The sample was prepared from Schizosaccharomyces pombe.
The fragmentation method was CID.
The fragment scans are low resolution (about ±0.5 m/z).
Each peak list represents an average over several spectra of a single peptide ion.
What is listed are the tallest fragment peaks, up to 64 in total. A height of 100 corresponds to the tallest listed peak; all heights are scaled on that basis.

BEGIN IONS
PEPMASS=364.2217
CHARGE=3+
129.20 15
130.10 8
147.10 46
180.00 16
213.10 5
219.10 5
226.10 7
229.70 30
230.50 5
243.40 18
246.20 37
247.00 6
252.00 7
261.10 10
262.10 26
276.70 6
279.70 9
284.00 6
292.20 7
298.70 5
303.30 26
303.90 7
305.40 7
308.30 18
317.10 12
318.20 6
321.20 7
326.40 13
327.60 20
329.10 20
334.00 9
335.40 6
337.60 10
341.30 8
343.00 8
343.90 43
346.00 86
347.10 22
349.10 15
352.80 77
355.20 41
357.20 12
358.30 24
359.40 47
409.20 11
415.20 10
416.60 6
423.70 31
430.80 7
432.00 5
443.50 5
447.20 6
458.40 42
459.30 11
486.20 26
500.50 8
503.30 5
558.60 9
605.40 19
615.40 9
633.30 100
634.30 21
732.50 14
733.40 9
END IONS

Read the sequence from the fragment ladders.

The precursor, m/z 364.2217 with charge state 3+, has neutral mass 1089.643 Da.

y-ion series, C-terminus onward, starting at 19.018 (water plus a proton):
y1 147.10: +128.08 = K/Q
y2 246.20: +99.10 = V
y3 359.40: +113.20 = L/I
y4 458.40: +99.00 = V
y5 605.40: +147.00 = F
What remains between the final y ion and the whole peptide (MH+)? 485.25 = an unread stretch

b ions, from the N-terminus, starting at a proton (1.007):
b(n) 357.20: +356.19 = an unread stretch
b(n) 486.20: +129.00 = E
b(n) 633.30: +147.10 = F
b(n) 732.50: +99.20 = V
From: last b ion; to: whole peptide (MH+ - H2O); difference: 340.14 = an unread stretch

These steps get as far as [356.19]EFVLV(K/Q), leaving the gaps open. L stands for leucine or isoleucine, which have the same mass.

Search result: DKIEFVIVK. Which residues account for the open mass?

356.19: DKI, 356.206 by calculation
The peptide's calculated mass is 1089.643 Da.

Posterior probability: 99%
Ions assigned:
- 147.10: y1
- 226.10: b2-H2O
- 229.70: y4++
- 246.20: y2
- 303.30: y5++
- 308.30: b5-H2O++
- 317.10: b5++
- 341.30: y3-H2O
- 357.20: b3
- 359.40: y3
- 423.70: b7++
- 458.40: y4
- 459.30: y4 iso1
- 486.20: b4
- 605.40: y5
- 633.30: b5
- 634.30: b5 iso1
- 732.50: b6